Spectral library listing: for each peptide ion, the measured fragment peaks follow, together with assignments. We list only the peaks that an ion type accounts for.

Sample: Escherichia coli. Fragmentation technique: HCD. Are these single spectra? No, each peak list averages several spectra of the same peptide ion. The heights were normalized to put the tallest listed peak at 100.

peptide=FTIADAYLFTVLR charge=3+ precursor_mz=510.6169
120.081 100 imm F
136.076 72 imm Y
157.134 6 internal IA-28
173.129 6 internal TV-28
175.120 27 y1
185.129 5 internal IA
187.145 8 internal TI-28
197.129 6 internal TI-18
201.124 5 internal TV
215.140 6 internal TI
221.129 17 a2
231.114 8 b2-18
249.124 13 b2
258.109 6 internal ADA
271.177 10 y2-17
288.204 13 y2
300.156 6 internal IAD
344.198 6 b3-18
387.273 23 y3
488.320 65 y4
530.261 4 b5-18
601.297 9 b6-18
617.380 9 y5-18
619.308 6 b6
635.390 90 y5
730.459 6 y6-18
748.473 24 y6
764.361 7 b7-18
Estimated confidence: 99%